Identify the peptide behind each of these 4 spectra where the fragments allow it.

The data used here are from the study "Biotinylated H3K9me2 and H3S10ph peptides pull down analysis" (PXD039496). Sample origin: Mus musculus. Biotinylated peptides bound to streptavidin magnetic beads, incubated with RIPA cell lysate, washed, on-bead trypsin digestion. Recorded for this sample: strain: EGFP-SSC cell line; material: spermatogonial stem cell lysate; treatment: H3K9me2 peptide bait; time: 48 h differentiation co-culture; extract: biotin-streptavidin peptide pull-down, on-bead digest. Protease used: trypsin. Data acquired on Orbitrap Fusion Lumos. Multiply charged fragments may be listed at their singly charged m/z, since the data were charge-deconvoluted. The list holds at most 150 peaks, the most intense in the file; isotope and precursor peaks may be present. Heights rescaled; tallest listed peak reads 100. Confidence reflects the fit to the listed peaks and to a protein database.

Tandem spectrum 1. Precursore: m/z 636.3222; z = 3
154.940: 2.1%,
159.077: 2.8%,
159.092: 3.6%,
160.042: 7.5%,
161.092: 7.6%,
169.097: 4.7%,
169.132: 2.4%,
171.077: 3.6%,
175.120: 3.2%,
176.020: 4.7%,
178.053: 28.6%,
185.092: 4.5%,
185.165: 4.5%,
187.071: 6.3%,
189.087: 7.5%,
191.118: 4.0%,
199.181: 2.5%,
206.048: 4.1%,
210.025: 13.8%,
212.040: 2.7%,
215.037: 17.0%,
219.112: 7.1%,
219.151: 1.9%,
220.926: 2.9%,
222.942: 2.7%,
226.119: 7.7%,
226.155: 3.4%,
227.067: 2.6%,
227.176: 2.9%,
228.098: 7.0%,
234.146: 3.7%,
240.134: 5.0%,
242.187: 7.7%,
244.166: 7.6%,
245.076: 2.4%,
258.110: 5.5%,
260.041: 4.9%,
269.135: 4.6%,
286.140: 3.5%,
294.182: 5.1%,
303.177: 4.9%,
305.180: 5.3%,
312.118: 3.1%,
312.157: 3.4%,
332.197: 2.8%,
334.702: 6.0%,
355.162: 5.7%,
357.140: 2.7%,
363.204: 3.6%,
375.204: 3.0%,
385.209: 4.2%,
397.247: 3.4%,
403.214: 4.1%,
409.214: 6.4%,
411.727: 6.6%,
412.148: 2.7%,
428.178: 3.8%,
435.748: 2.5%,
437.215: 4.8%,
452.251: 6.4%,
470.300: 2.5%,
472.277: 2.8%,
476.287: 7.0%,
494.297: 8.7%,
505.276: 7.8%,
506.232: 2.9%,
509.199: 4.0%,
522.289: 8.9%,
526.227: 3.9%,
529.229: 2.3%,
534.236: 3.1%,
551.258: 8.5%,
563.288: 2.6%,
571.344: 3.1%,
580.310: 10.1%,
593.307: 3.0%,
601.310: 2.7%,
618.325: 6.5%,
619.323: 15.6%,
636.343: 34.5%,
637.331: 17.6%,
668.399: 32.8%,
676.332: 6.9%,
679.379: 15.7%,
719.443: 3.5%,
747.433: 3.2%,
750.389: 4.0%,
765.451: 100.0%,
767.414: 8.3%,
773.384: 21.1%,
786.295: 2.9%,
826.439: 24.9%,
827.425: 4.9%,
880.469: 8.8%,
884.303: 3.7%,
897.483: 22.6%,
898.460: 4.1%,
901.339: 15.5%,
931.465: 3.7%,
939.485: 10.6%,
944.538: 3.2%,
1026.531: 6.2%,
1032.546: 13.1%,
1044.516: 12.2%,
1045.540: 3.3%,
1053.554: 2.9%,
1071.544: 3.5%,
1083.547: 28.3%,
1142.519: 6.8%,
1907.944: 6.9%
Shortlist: {"LKPQENGMEDPPVS(+27.99)LPK": 0.90}
Ion assignments: 226.155 [y2-H2O+]; 242.187 [b2+]; 244.166 [y2+]; 294.182 [internal PPV]; 312.157 [internal PVS(+27.99)]; 334.702 [y6++]; 355.162 [internal PQE]; 375.204 [b7-H2O++]; 472.277 [y4+]; 526.227 [internal PQENG]; 571.344 [y5+]; 668.399 [y6+]; 747.433 [y7-H2O+]; 765.451 [y7+]; 767.414 [b7+]; 880.469 [y8+]; 1142.519 [b10+]

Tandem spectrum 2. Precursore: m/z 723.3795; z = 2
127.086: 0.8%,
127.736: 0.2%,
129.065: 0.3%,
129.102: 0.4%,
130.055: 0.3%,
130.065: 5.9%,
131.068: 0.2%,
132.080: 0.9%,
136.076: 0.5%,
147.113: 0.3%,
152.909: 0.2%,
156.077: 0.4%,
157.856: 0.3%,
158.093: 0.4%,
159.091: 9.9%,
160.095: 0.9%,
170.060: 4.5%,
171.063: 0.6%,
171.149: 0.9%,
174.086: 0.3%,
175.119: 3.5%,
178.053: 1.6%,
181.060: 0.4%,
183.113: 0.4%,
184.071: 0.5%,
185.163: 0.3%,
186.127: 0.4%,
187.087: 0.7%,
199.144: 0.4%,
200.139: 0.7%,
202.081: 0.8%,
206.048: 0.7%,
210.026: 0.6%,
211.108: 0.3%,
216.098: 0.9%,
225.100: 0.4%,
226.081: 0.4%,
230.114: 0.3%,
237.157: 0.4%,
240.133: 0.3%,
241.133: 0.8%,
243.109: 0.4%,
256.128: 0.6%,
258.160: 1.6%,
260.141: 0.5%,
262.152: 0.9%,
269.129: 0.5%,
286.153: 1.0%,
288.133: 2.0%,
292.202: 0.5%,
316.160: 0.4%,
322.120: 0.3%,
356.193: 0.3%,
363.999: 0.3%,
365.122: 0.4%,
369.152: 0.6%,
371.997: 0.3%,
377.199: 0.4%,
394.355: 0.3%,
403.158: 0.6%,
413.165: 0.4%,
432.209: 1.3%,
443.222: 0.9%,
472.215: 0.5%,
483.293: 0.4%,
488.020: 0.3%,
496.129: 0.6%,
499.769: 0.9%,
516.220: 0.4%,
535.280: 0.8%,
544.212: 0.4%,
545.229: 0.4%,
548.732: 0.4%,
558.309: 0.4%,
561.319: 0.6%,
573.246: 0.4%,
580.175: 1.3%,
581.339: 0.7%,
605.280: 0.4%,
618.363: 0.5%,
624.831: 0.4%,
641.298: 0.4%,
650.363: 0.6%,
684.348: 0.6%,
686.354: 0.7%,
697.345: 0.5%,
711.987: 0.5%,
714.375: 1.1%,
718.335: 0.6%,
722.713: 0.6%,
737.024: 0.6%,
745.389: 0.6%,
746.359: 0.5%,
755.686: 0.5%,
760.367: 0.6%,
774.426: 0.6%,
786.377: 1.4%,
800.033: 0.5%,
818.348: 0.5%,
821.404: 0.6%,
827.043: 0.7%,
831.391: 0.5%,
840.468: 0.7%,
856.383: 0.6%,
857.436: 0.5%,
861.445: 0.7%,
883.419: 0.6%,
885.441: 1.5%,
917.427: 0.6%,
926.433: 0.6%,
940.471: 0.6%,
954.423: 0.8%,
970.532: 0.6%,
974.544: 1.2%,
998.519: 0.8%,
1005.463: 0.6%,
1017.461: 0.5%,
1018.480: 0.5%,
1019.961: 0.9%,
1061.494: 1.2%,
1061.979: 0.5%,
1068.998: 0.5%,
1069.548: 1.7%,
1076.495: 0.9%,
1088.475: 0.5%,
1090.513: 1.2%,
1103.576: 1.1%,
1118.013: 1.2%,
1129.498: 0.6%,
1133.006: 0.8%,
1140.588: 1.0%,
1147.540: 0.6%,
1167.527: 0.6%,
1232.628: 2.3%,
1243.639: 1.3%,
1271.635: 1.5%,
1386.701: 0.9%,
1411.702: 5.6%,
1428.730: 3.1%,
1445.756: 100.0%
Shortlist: {"(+57.02)-REELSNVLAAMR": 0.35, "something else": 0.65}
Ion assignments: 158.093 [y1-NH3+]; 175.119 [y1+]; 377.199 [y3+]; 443.222 [b7++]; 472.215 [b3+]; 499.769 [b8++]; 535.280 [b9++]; 561.319 [y5+]; 714.375 [parent-H2O++]; 774.426 [y7+]; 786.377 [b6+]; 885.441 [b7+]; 970.532 [a8+]; 974.544 [y9+]; 998.519 [b8+]; 1069.548 [b9+]; 1103.576 [y10+]; 1140.588 [b10+]; 1232.628 [y11+]; 1243.639 [a11+]; 1271.635 [b11+]; 1445.756 [parent+]

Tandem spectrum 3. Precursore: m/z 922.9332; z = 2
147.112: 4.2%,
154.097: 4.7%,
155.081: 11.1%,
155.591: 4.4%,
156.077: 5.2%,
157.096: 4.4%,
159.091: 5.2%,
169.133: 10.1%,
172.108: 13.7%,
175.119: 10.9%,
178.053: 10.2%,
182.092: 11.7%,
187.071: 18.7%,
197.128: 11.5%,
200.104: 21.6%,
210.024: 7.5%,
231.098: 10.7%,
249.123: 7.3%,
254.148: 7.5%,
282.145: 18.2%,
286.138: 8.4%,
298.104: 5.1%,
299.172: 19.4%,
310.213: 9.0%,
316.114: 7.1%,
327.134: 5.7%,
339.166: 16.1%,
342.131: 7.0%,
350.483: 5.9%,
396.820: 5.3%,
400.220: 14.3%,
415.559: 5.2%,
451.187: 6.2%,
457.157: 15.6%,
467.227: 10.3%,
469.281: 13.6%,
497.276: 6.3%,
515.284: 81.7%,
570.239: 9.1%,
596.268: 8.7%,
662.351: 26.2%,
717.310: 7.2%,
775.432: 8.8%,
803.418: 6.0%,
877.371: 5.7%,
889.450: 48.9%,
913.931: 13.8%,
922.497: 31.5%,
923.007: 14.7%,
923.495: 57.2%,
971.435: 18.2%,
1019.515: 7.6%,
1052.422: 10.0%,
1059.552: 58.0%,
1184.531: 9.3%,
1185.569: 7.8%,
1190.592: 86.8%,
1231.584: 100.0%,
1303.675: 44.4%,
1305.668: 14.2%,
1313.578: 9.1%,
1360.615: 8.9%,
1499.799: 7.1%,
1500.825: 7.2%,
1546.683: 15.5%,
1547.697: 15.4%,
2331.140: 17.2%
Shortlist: {"QAVGEEPDEDLFPT(+27.99)AAK": 0.85, "something else": 0.15}
Ion assignments: 147.112 [y1+]; 157.096 [internal VG]; 172.108 [a2+]; 182.092 [b2-H2O+]; 187.071 [internal GE]; 200.104 [b2+]; 282.145 [b3-NH3+]; 286.138 [internal VGE]; 298.104 [internal GEE-H2O]; 299.172 [b3+]; 316.114 [internal GEE]; 339.166 [b4-NH3+]; 342.131 [internal EPD]; 400.220 [y4-H2O+]; 457.157 [internal PDED]; 467.227 [b5-H2O+]; 497.276 [y5-H2O+]; 515.284 [y5+]; 570.239 [internal PDEDL]; 596.268 [b6-H2O+]; 662.351 [y6+]; 717.310 [internal PDEDLF]; 775.432 [y7+]; 913.931 [parent-H2O++]; 1019.515 [y9+]; 1052.422 [b10-H2O+]; 1231.584 [y11+]; 1313.578 [b12-NH3+]; 1360.615 [y12+]; 1546.683 [y14+]; 1547.697 [y14+ iso1]

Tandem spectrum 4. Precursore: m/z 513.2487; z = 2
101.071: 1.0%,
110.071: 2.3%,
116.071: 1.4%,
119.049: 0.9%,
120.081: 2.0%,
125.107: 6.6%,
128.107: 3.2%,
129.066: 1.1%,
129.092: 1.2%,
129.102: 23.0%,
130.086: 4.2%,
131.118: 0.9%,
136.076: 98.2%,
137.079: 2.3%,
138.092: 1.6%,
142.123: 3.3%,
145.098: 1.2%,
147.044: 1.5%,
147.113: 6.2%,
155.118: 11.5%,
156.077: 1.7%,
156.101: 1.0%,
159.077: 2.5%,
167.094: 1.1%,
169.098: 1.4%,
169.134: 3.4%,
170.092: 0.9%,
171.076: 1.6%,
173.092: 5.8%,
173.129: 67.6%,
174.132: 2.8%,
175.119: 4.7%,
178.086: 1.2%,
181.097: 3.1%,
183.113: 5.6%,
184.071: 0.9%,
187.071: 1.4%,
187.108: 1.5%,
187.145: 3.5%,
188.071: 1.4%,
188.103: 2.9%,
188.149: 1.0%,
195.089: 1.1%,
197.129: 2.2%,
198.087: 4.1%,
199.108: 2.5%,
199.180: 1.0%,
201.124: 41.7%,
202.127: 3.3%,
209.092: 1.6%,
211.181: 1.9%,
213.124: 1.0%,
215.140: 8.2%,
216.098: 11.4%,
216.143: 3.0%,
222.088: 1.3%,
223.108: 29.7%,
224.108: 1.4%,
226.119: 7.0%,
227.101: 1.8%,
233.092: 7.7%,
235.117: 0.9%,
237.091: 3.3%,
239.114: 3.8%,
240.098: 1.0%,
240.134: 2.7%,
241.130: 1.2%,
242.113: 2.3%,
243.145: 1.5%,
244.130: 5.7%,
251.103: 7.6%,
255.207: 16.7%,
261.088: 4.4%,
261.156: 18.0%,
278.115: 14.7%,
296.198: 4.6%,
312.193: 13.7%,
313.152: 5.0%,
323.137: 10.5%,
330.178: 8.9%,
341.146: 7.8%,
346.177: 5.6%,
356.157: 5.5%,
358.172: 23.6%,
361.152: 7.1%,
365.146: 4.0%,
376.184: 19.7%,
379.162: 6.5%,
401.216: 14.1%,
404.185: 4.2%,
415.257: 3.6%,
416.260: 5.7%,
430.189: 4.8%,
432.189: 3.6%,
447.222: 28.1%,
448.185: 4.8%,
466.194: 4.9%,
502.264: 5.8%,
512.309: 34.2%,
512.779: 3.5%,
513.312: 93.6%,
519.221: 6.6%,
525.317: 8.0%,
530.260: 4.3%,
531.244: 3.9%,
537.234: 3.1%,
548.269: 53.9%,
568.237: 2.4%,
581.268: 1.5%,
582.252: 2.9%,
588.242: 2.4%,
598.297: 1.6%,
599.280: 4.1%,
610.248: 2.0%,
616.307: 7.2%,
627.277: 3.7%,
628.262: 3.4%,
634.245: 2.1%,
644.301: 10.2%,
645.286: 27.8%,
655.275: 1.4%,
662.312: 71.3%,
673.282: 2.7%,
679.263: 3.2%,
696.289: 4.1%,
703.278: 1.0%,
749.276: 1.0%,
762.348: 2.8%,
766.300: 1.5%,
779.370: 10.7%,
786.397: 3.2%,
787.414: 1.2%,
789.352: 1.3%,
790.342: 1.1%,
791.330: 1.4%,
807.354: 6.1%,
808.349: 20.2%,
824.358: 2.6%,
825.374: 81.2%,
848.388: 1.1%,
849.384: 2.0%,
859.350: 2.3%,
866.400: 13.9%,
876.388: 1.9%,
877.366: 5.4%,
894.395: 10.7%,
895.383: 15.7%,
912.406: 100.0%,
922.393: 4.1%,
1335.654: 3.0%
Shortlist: {"LSYNTAS(+27.99)NK": 0.90}
Ion assignments: 129.102 [y1-H2O+]; 130.086 [y1-NH3+]; 136.076 [imm. Y]; 137.079 [imm. Y iso1]; 145.098 [internal TA-CO]; 147.113 [y1+]; 159.077 [internal AS(+27.99)-CO]; 173.092 [internal TA]; 173.129 [a2+]; 174.132 [a2+ iso1]; 183.113 [b2-H2O+]; 187.071 [internal AS(+27.99)]; 188.103 [internal NT-CO]; 198.087 [internal NT-H2O]; 201.124 [b2+]; 202.127 [b2+ iso1]; 216.098 [internal NT]; 223.108 [internal SY-CO]; 233.092 [internal SY-H2O]; 243.145 [y2-H2O+]; 244.130 [y2-NH3+]; 251.103 [internal SY]; 261.156 [y2+]; 278.115 [internal YN]; 346.177 [b3-H2O+]; 358.172 [y3-H2O+]; 361.152 [internal YNT-H2O]; 365.146 [internal SYN]; 376.184 [y3+]; 379.162 [internal YNT]; 404.185 [y7-H2O++]; 447.222 [y4+]; 466.194 [internal SYNT]; 530.260 [y5-H2O+]; 531.244 [y5-NH3+]; 548.269 [y5+]; 644.301 [y6-H2O+]; 645.286 [y6-NH3+]; 662.312 [y6+]; 808.349 [y7-NH3+]; 825.374 [y7+]; 894.395 [y8-H2O+]; 895.383 [y8-NH3+]; 912.406 [y8+]